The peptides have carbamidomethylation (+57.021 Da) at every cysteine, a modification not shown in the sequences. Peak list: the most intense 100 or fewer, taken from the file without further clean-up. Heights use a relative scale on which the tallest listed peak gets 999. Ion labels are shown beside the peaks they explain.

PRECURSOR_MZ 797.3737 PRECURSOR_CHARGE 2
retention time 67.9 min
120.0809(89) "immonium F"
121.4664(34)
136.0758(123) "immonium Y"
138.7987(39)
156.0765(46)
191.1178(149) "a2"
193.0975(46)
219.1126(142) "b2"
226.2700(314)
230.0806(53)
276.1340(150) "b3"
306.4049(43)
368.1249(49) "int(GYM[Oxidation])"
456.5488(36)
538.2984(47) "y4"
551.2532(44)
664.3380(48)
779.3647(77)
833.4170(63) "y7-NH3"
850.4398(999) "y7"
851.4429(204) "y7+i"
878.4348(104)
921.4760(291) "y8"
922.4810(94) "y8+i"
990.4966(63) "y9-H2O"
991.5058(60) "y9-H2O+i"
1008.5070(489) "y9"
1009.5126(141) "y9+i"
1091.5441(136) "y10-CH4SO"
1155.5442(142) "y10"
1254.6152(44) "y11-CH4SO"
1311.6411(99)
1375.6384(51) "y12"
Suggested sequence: AFGYM[Oxidation]SAPNTYISR
Estimated confidence: 99%
Could also be: -
Mass error: +2.2 ppm
Explained intensity: 78%
Backbone bonds with an ion: 7 of 13
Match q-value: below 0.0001
Protein: 1,4-alpha-glucan branching enzyme (CHLRE_10g444700v5, A0A2K3DAR1)
Neutral mass: 1592.733 Da
Order not fixed by the main ion series: A1-F2, P8-T10, Y11-R14

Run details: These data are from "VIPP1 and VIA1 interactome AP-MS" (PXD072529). The study covers Synechocystis sp. PCC 6803 and Chlamydomonas reinhardtii. Experimental condition: extract: co-immunoprecipitation eluate, in-gel trypsin digest. The enzyme used for digestion was trypsin. Precursor fragmentation: HCD.